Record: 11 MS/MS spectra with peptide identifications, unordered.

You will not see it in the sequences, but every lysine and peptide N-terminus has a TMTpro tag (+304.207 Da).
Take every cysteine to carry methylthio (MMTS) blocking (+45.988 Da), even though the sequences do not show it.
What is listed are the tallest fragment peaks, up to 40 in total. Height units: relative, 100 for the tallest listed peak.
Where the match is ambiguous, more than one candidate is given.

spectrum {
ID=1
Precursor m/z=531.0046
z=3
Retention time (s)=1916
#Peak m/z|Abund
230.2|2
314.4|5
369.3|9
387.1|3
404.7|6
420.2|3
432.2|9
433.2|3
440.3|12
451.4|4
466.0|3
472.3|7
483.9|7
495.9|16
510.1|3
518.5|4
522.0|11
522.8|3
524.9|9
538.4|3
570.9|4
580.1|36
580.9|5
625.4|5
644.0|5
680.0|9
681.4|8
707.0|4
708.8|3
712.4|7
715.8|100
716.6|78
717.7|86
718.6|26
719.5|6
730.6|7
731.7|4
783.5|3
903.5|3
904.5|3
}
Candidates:
- KAASSSK, 0.90
Peak identities:
b(1)^2+ 369.3
b(3)^2+ 440.3
y(1) 451.4
b(4)^2+ 483.9
y(2) 538.4
b(6)^2+ 570.9
y(3) 625.4
y(4) 712.4
y(5) 783.5

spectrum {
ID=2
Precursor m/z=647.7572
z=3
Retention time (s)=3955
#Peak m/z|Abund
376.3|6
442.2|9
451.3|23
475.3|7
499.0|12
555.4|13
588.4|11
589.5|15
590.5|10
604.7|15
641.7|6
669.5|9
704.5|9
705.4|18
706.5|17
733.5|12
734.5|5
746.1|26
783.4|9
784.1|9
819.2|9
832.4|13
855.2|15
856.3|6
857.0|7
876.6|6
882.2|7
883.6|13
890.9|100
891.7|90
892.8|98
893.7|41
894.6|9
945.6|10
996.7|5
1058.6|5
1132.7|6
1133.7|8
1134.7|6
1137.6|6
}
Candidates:
- AVEEVILKK, 0.99
Peak identities:
b(1) 376.3
y(2)^2+ 442.2
y(1) 451.3
b(2) 475.3
y(3)^2+ 499.0
y(4)^2+ 555.4
precursor-18^3+ 641.7
y(6)^2+ 669.5
b(4) 733.5
b(4) isotope 734.5
b(8)^2+ 746.1
y(8)^2+ 783.4
b(5) 832.4
y(2) 883.6
b(6) 945.6
y(3) 996.7
b(7) 1058.6

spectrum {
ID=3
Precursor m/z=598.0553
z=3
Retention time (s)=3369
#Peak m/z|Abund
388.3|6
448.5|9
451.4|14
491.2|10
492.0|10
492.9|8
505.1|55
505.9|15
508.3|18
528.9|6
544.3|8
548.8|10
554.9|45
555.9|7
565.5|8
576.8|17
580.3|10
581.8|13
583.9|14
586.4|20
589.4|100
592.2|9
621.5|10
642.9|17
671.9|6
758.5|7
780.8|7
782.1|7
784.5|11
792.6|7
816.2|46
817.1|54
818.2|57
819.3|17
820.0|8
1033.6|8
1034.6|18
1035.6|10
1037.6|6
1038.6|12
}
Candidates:
- KGTIYIGK, 0.99
Peak identities:
b(3)^2+ 448.5
y(1) 451.4
b(4)^2+ 505.1
y(2) 508.3
b(5)^2+ 586.4
precursor-18^3+ 592.2
y(3) 621.5
b(6)^2+ 642.9
b(7)^2+ 671.9
y(4) 784.5
y(7)-18 1037.6
y(7)-17 1038.6

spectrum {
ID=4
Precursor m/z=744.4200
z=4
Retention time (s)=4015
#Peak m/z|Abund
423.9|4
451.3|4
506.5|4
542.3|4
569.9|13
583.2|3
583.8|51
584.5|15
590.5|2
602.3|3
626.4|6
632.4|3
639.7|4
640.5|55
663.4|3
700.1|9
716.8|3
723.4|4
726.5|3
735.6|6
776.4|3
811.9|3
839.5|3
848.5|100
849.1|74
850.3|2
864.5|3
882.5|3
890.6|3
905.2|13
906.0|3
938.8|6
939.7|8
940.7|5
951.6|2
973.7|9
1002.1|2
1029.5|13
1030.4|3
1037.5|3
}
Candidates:
- SSSQSTFHIPLSPVEVKPGNVR, 0.90
Peak identities:
a(2) 451.3
y(5) 542.3
b(8)^2+ 583.8
b(9)^2+ 640.5
y(10)^2+ 700.1
y(13)^2+ 848.5
b(6)-18 864.5
b(6) 882.5
y(14)^2+ 905.2
b(15)^2+ 951.6
y(15)^2+ 973.7
b(7) 1029.5
b(7) isotope 1030.4

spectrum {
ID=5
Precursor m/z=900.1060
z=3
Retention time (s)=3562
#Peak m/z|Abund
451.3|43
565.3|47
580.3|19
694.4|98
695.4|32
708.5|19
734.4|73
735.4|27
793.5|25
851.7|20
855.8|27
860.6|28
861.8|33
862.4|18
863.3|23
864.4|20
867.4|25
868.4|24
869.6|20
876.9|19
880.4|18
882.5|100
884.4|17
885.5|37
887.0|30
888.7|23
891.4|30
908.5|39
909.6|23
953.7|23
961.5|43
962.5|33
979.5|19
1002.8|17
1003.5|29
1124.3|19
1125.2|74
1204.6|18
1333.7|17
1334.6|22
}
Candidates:
- EMPAEVNEEEEQADVNEK, 0.99
Peak identities:
y(1) 451.3
b(2) 565.3
y(2) 580.3
y(3) 694.4
y(3) isotope 695.4
y(4) 793.5
b(12)-18^2+ 851.7
b(12)^2+ or y(12)-18^2+ 860.6
b(5) 862.4
b(13)-18^2+ 887.0
y(5)-17 891.4
y(5) 908.5
y(5) isotope 909.6
b(14)^2+ 953.7
b(6) 961.5
b(6) isotope 962.5
y(6) 979.5
b(15)^2+ 1003.5
b(8) 1204.6
b(9) 1333.7

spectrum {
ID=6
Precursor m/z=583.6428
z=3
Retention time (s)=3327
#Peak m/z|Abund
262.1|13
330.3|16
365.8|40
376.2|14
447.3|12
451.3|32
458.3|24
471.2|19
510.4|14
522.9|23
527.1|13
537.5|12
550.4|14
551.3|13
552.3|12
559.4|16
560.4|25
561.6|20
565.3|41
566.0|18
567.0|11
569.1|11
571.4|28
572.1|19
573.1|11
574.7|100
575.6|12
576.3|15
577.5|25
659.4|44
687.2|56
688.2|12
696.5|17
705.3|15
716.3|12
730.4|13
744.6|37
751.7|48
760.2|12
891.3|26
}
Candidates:
- LAAVAQGEEENASR, 0.99
Peak identities:
y(2) 262.1
b(5)^2+ 365.8
y(4) 447.3
b(7)^2+ 458.3
y(9)^2+ 510.4
b(8)^2+ 522.9
b(3) 560.4
y(5) 576.3
b(4) 659.4
y(6) 705.3
b(5) 730.4
b(12)^2+ 744.6
y(8) 891.3

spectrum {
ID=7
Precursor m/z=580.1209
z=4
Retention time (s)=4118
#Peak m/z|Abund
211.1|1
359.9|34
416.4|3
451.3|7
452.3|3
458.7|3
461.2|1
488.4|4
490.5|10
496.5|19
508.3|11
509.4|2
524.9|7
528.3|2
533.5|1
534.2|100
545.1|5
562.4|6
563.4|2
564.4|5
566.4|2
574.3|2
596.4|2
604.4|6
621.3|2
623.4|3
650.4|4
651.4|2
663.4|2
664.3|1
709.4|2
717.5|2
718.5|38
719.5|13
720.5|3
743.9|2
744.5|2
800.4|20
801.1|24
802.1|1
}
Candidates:
- ALKPMHSLIPLGK, 0.99
Peak identities:
y(4)^2+ 359.9
y(5)^2+ 416.4
y(1) 451.3
b(8)-18^3+ or y(2)-18 490.5
b(8)^3+ 496.5
y(2) 508.3
y(2) isotope 509.4
b(9)^3+ 534.2
y(3) 621.3
y(9)^2+ 650.4
y(4) 718.5
y(4) isotope 719.5
b(9)^2+ 800.4

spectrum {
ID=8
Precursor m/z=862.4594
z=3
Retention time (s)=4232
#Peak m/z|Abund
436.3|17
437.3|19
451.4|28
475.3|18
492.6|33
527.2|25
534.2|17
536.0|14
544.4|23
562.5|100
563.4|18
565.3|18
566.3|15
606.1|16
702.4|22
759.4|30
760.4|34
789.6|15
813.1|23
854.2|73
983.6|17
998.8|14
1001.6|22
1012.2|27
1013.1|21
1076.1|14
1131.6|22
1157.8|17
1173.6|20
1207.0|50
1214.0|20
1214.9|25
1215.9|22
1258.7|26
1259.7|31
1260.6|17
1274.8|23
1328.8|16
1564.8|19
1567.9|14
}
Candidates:
- GLSPPNLSASVQEELGHQYVR, 0.99
Peak identities:
y(3) 437.3
b(2) 475.3
b(7)^2+ 492.6
b(8)^2+ 536.0
b(3)-18 544.4
b(3) 562.5
b(3) isotope 563.4
y(4) 565.3
b(10)-18^2+ 606.1
y(5) 702.4
y(6) 759.4
b(7) or y(8)-18 983.6
y(8) 1001.6
y(10) 1258.7
b(13)-17 1567.9

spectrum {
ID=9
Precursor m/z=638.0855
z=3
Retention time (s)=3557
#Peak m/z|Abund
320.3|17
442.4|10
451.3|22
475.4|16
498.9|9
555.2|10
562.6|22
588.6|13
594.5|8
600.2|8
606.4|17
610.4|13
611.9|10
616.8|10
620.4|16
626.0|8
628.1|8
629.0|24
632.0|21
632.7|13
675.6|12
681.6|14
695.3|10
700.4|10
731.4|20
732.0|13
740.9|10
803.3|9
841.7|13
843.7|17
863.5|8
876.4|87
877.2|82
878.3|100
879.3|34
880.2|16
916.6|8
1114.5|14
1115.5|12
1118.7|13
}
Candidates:
- QEQLLLKK, 0.99
Peak identities:
y(2)^2+ 442.4
y(1) 451.3
y(3)^2+ 498.9
y(5)^2+ 611.9
y(7)^2+ 740.9
b(4) 803.3
b(5) 916.6

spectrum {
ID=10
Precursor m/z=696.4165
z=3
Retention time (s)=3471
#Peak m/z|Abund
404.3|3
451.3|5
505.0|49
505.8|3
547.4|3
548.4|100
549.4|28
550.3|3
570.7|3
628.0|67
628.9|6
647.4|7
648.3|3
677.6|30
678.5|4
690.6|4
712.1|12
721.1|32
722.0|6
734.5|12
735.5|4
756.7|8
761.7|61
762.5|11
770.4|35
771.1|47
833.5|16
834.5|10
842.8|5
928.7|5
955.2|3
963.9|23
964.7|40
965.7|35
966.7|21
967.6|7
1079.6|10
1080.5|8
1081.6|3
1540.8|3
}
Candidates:
- VKGDMDVSVPK, 0.99
Peak identities:
b(1) 404.3
y(1) 451.3
b(4)^2+ 505.0
y(2) 548.4
y(2) isotope 549.4
b(5)^2+ 570.7
b(6)^2+ 628.0
y(3) 647.4
y(3) isotope 648.3
b(7)^2+ 677.6
precursor-18^3+ 690.6
b(8)-18^2+ 712.1
b(8)^2+ 721.1
y(4) 734.5
y(4) isotope 735.5
b(9)-18^2+ 761.7
b(9)^2+ 770.4
y(5) 833.5
y(5) isotope 834.5
y(10)^2+ 842.8
y(7) 1079.6
y(7) isotope 1080.5

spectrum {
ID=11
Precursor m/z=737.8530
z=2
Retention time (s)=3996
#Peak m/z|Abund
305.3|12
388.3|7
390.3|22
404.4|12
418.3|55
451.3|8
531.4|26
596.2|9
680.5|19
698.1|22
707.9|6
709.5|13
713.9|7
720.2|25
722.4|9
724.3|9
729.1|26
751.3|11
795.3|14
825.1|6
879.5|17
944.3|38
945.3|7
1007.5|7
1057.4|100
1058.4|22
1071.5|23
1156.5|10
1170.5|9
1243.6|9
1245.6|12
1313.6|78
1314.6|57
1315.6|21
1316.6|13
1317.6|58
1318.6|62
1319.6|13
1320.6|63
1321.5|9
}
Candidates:
- IICAQQCSGR, 0.99
Peak identities:
a(1) 390.3
b(1) 418.3
y(4)-17 451.3
b(2) 531.4
y(5) 596.2
b(3) 680.5
y(6) 724.3
precursor-18^2+ 729.1
b(4) 751.3
y(7) 795.3
b(5) 879.5
y(8) 944.3
y(8) isotope 945.3
b(6) 1007.5
y(9) 1057.4
y(9) isotope 1058.4
b(7) 1156.5
b(8) 1243.6

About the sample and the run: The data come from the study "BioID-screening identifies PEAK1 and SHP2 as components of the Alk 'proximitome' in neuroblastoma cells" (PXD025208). This one is from Homo sapiens. Streptavidin pull-down of biotinylated proteins, on-bead LysC/trypsin digestion, TMTpro 16-plex labelling, high-pH reversed-phase fractionation into 5 fractions; nanoLC C18 on Orbitrap Fusion Lumos, SPS-MS3 reporter quantitation. Recorded for this sample: strain: neuroblastoma cell line expressing inducible ALK-BirA*; material: cells; extract: streptavidin pull-down of biotinylated proteins. Proteins were cut into peptides with trypsin. Fragment spectra were generated by CID and measured on Orbitrap Fusion Lumos. Fragment m/z values are accurate only to about 0.5.